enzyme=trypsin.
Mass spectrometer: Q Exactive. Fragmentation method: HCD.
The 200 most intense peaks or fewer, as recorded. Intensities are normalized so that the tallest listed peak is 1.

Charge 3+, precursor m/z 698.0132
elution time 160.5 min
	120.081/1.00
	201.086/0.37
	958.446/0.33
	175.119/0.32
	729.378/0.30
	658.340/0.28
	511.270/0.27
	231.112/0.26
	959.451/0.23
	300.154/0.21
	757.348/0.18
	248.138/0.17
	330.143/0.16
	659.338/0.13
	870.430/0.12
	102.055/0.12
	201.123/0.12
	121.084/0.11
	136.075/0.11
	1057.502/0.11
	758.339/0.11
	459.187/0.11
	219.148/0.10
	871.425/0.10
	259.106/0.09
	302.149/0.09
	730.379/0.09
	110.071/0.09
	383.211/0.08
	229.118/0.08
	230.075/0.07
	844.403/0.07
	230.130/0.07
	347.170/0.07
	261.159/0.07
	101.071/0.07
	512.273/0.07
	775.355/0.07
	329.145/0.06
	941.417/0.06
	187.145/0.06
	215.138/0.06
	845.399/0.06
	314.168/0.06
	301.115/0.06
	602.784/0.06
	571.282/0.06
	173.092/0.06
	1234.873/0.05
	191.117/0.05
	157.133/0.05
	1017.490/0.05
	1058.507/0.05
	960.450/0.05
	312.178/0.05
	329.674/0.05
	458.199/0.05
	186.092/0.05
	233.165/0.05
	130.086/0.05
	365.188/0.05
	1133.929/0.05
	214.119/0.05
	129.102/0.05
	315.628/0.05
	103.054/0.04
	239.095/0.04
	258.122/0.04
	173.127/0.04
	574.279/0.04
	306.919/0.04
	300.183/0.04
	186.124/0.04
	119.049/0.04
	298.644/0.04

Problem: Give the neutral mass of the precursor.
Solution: 2091.018 Da = 3 × (m/z − 1.00728).

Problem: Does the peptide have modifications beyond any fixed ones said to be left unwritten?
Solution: No, none.

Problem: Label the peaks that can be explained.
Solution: y_1 +R at 175.119; y_2 +H at 312.178; y_3 +A at 383.211; y_5 +GA at 511.270; y_6 +F at 658.340; y_6^2 at 329.674; y_7 +A at 729.378; y_7^2 at 365.188; y_8 +D at 844.403; y_9 +N at 958.446; y_10 +V at 1057.502; y_11^2 +F at 602.784; b_3 +QFA at 347.170; b_7 at 775.355; y_9-17 at 941.417; b_2-18 at 258.122; b_2-17 at 259.106; b_3-17 at 330.143; b_4-18 at 458.199; b_4-17 at 459.187; b_5-18 at 571.282; b_7-18 at 757.348; b_7-17 at 758.339; b_8-18 at 870.430; b_9-18 at 1017.490; a_1 at 101.071; a_2 at 248.138; internal AE-28 at 173.092; internal VN-28 at 186.124; internal AE at 201.086; internal DL-28 at 201.123; internal VN at 214.119; internal DL at 229.118; internal ND at 230.075; internal LF-28 at 233.165; internal LF at 261.159; internal LAD at 300.154; internal NDA at 301.115; internal AEL at 314.168; internal VND at 329.145; imm. E at 102.055; imm. H at 110.071; imm. F at 120.081; imm. F iso1 at 121.084; y_5 iso1 at 512.273; y_6 iso1 at 659.338; y_7 iso1 at 730.379; y_8 iso1 at 845.399; y_9 iso1 at 959.451; y_9 iso2 at 960.450; y_10 iso1 at 1058.507

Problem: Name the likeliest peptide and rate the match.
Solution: {"QFAELADLFVNDAFGAAHR": 0.99}